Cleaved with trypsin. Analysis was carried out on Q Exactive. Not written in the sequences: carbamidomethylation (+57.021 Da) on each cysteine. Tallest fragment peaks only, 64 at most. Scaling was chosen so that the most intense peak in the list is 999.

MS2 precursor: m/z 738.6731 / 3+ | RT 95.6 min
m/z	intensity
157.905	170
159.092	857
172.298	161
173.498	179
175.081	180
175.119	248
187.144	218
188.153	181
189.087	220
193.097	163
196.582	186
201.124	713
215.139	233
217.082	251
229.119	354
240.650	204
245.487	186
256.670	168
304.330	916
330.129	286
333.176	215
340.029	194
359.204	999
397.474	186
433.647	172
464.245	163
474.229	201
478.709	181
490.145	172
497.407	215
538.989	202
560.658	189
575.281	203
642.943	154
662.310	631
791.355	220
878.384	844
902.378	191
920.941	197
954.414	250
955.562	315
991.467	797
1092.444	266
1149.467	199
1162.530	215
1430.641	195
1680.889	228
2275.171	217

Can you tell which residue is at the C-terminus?
Arginine, written R.

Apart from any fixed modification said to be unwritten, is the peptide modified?
Yes. Mods: oxidation on M6.

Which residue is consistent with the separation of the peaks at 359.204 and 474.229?
Subtraction gives 115.025, which matches the residue mass of aspartate (D) (115.027).

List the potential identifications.
IDGFDM[Oxidation]WQTLLSESTDSPR
Certainty: secure, 99%

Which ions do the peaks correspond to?
175.119 y1, 359.204 y3, 474.229 y4, 575.281 y5, 662.310 y6, 791.355 y7, 878.384 y8, 991.467 y9, 229.119 b2, 1092.444 b9-H2O, 201.124 a2, 187.144 TL-CO internal, 189.087 ST internal, 215.139 TL internal, 217.082 SE internal, 159.092 imm(W)